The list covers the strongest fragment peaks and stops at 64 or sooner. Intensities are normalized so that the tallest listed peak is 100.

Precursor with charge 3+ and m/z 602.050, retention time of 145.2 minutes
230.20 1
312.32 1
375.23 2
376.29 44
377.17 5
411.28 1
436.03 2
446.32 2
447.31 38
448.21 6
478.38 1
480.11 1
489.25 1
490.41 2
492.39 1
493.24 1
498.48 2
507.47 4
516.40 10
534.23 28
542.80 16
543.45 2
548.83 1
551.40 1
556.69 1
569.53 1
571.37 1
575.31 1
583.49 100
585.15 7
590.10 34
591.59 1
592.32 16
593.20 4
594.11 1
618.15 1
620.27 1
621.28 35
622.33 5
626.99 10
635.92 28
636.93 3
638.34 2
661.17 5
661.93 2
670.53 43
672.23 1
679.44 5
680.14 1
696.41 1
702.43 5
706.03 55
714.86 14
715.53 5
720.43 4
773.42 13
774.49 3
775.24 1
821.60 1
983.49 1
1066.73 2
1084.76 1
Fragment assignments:
m/z 376.29: y(1) +K[+229.1629]
m/z 447.31: y(2) +A
m/z 534.23: y(3) +S
m/z 621.28: y(4) +S
m/z 720.43: y(5) +V
m/z 516.40: y(8) 2+ +PLT
m/z 702.43: b(4)
m/z 773.42: b(5) +A
m/z 635.92: b(10) 2+
m/z 679.44: b(11) 2+ +S
m/z 714.86: b(12) 2+ +A
m/z 507.47: y(8)-H2O 2+
m/z 583.49: b(9)-H2O 2+
m/z 626.99: b(10)-H2O 2+
m/z 670.53: b(11)-H2O 2+
m/z 706.03: b(12)-H2O 2+
m/z 542.80: b(8) 2+ or y(9)-H2O 2+
m/z 592.32: b(9) 2+ or y(10)-H2O 2+
m/z 377.17: y(1) 13C
m/z 448.21: y(2) 13C
m/z 622.33: y(4) 13C
m/z 774.49: b(5) 13C
Top hit: [+229.1629]-LFLVAPLTVSSAK[+229.1629] (confident, 99%)
Modifications: a TMT 6/10/11-plex tag on the N-terminus and a TMT 6/10/11-plex tag on K13; Matched intensity: 82%; Cleavages seen: 7 of 12; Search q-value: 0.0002; Species: Paratrimastix pyriformis; Residues the ladder does not order: L1-V4, P6-T8

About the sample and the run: Sample from Paratrimastix pyriformis. Recorded for this sample: material: cells; tmt channels: differential centrifugation subcellular fractions (LOPIT). Proteins were subjected to digestion with trypsin. How were the spectra acquired? On Orbitrap Fusion, using CID. Fragment m/z values are accurate only to about 0.5.